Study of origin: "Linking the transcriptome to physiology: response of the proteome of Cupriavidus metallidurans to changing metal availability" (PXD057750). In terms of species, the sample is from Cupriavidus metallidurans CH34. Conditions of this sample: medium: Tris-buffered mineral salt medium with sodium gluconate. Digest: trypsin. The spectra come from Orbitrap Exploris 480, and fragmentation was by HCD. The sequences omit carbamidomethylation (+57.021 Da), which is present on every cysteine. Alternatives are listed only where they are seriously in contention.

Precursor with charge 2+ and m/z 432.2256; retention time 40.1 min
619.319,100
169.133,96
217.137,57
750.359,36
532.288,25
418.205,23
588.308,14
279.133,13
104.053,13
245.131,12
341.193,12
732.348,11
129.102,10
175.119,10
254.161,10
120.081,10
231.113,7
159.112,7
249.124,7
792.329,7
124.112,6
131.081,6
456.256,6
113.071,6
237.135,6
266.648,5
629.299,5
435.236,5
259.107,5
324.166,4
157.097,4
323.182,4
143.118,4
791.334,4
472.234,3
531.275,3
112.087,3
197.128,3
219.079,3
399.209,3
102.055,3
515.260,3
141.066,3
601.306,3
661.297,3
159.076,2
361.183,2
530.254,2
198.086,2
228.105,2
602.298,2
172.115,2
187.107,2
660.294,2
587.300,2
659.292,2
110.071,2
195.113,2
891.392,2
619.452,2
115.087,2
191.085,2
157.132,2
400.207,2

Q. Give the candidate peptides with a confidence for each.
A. LMSPRPY (99%)

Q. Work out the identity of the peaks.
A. {"104.053": "Imm-M", "112.087": "Imm-R-NH3", "191.085": "int MS-CO", "217.137": "a2+", "219.079": "int MS", "245.131": "b2+", "254.161": "int PR", "266.648": "y4++", "279.133": "y2+", "323.182": "int SPR-H2O", "341.193": "int SPR", "418.205": "y3-NH3+", "435.236": "y3+", "472.234": "int MSPR", "515.260": "y4-NH3+", "532.288": "y4+", "601.306": "y5-H2O+", "602.298": "y5-NH3+", "619.319": "y5+", "732.348": "y6-H2O+", "750.359": "y6+"}

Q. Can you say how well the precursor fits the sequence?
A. Taking 432.2258 as the calculated m/z, the error equals -0.5 ppm.

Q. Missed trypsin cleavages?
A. None present.

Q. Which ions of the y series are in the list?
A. y2, y3, y4, y5 and y6.

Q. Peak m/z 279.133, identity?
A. What appears at m/z 279.133 is y2+, namely the last 2 residues (PY), charge 1+.